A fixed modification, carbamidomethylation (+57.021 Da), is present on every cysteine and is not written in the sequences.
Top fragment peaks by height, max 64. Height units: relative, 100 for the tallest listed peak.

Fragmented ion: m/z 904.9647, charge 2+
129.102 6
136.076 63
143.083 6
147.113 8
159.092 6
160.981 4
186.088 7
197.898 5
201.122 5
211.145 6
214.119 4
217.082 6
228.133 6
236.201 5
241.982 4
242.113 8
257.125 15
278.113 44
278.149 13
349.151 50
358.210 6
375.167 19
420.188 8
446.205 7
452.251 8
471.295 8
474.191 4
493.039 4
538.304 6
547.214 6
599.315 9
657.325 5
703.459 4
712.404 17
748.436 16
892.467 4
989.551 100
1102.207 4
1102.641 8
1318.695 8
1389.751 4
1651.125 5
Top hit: YNAAASEIPGSPIFIMK
Chance of being right: 99%
Mods: none
Elemental formula: C83H129N19O24S
Calculated mass: 1807.9179 Da
Share of listed intensity explained: 80%
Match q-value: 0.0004
Source protein: Biotin carboxylase (SMACR_09567, A0A8S8ZG96)
Protein positions: 267-283
Species: Sordaria macrospora
Peptide ends: one end was not made by the enzyme
Order not fixed by the main ion series: Y1-N2, S6-E7, P9-S11, P12-I13, F14-I15
Ions assigned:
129.102 6 y(1)-H2O
136.076 63 Y immonium
143.083 6 int. AA
147.113 8 y(1)
159.092 6 n/a
160.981 4 n/a
186.088 7 int. NA
197.898 5 n/a
201.122 5 n/a
211.145 6 int. IP
214.119 4 int. AAA
217.082 6 int. SE
228.133 6 n/a
236.201 5 n/a
241.982 4 n/a
242.113 8 int. PGS
257.125 15 int. NAA
278.113 44 b(2)
278.149 13 y(2)
349.151 50 b(3)
358.210 6 int. PIF
375.167 19 n/a
420.188 8 b(4)
446.205 7 n/a
452.251 8 int. PGSPI
471.295 8 int. PIFI
474.191 4 b(5)-NH3
493.039 4 n/a
538.304 6 y(4)
547.214 6 n/a
599.315 9 int. PGSPIF
657.325 5 n/a
703.459 4 n/a
712.404 17 n/a
748.436 16 y(6)
892.467 4 n/a
989.551 100 y(9)
1102.207 4 n/a
1102.641 8 y(10)
1318.695 8 y(12)
1389.751 4 y(13)
1651.125 5 n/a

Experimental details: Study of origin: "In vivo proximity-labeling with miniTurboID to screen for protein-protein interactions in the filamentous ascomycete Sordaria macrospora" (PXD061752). The sample derives from Sordaria macrospora. Experimental condition: material: mycelium, biotin affinity-enriched proteins; medium: Biomalt maize medium. Digestion was done with trypsin. MS instrument: Q Exactive HF. The software merged each recognised isotope cluster into one peak at charge 1.